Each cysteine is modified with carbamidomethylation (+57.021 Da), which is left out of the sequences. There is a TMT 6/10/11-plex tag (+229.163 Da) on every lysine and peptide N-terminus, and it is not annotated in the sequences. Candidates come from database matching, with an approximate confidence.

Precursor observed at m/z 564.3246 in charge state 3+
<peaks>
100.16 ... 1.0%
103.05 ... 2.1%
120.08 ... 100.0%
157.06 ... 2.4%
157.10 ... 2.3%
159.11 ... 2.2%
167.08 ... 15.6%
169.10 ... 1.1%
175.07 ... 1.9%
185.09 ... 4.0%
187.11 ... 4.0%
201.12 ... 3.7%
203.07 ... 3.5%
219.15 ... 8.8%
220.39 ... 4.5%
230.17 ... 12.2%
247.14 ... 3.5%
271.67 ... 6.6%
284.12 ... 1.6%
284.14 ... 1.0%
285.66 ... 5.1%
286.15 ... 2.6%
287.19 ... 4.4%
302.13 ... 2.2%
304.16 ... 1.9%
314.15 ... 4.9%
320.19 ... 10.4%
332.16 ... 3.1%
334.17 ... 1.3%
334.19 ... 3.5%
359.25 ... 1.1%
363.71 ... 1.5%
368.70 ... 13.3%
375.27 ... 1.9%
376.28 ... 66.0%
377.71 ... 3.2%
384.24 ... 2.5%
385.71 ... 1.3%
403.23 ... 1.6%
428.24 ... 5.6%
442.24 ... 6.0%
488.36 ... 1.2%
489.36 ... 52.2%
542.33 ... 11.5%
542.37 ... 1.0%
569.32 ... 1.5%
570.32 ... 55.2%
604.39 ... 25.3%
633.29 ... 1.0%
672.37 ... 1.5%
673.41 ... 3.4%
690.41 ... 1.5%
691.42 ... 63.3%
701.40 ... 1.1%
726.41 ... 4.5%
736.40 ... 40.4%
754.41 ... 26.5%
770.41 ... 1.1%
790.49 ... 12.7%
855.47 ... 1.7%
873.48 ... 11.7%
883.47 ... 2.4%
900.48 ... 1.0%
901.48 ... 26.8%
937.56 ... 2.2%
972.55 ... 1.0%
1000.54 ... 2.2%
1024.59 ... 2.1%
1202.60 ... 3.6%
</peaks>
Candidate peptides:
- GPWPSFVSDIK [99%]
PTMs: only the fixed ones
Chemical formula: C75[13C]8H125N15[15N]2O20
Precursor mass error: +1.4 ppm
Bonds covered: 10 of 10
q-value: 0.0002
Protein's organism: Oceanidesulfovibrio marinus
Order not shown by the fragments: none
Assigned peaks:
- imm. F, 120.08
- internal PS-CO, 157.10
- internal VS-CO, 159.11
- internal PS-H2O, 167.08
- internal VS-H2O, 169.10
- internal SD-CO, 175.07
- internal PS, 185.09
- internal VS, 187.11
- internal SD, 203.07
- internal FV-CO, 219.15
- cleaved tag, 230.17
- internal FV, 247.14
- internal VSD-H2O, 284.12
- internal PW, 284.14
- b1, 287.19
- internal VSD, 302.13
- internal PSF-H2O, 314.15
- internal PSF, 332.16
- internal SFV, 334.17
- y1-NH3, 359.25
- y1, 376.28
- b2, 384.24
- y2, 489.36
- a3, 542.33
- b3, 570.32
- y3, 604.39
- internal PSFVSD, 633.29
- y4-H2O, 673.41
- y4, 691.42
- a5, 726.41
- b5-H2O, 736.40
- b5, 754.41
- y5, 790.49
- a6, 873.48
- b6-H2O, 883.47
- b6, 901.48
- y6, 937.56
- a7, 972.55
- b7, 1000.54
- y7, 1024.59
- b9, 1202.60

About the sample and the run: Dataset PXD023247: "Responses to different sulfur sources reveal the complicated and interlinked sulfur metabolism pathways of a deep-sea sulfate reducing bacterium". Species: Oceanidesulfovibrio marinus. The sample: run type: fraction series; strain: CS1; material: cells. Enzyme: trypsin. How were the spectra acquired? On Q Exactive Plus, using HCD.